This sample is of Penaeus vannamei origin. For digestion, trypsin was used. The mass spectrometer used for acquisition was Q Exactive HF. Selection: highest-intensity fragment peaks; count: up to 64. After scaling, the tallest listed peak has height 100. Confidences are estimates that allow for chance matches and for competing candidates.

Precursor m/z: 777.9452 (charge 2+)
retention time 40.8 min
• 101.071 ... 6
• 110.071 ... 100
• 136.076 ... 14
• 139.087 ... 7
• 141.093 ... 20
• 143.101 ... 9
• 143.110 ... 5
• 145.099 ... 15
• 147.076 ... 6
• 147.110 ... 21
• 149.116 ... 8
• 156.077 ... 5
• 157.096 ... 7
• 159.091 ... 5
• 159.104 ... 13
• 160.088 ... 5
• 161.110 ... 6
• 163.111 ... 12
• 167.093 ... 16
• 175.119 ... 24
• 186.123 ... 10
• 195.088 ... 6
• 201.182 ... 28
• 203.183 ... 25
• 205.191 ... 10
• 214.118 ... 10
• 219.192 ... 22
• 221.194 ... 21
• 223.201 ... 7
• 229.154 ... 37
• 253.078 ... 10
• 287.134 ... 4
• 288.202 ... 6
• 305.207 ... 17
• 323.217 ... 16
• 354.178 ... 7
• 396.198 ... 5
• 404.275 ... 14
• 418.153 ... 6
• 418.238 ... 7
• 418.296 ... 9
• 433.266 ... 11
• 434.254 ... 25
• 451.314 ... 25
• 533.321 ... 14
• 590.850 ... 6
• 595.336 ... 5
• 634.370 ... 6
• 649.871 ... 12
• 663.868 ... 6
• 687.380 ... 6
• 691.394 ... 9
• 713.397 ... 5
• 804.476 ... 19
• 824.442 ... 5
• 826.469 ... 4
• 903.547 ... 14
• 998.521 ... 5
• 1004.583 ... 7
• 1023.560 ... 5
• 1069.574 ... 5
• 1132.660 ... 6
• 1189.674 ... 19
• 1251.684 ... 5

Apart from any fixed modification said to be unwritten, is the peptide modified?
Yes. What should be reported: an iTRAQ 8-plex tag on the N-terminus.

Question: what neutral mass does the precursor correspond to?
Evaluating 2 × (m/z − 1.00728) gives 1553.876 Da.

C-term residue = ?
It is leucine or isoleucine (L/I).

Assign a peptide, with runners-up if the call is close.
1. (+304.21)-EVTGLVTQGHPL (99%)

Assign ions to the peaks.
101.071: imm(Q)
110.071: imm(H)
229.154: y2
287.134: int TQG
434.254: b1
533.321: b2
634.370: b3
663.868: b10 2+
691.394: b4
804.476: b5
903.547: b6
1004.583: b7
1132.660: b8
1189.674: b9

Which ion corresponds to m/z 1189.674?
m/z 1189.674 is labelled b9, which refers to the first 9 residues (EVTGLVTQG), charge 1+.

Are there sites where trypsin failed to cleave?
Zero.

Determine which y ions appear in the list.
y2.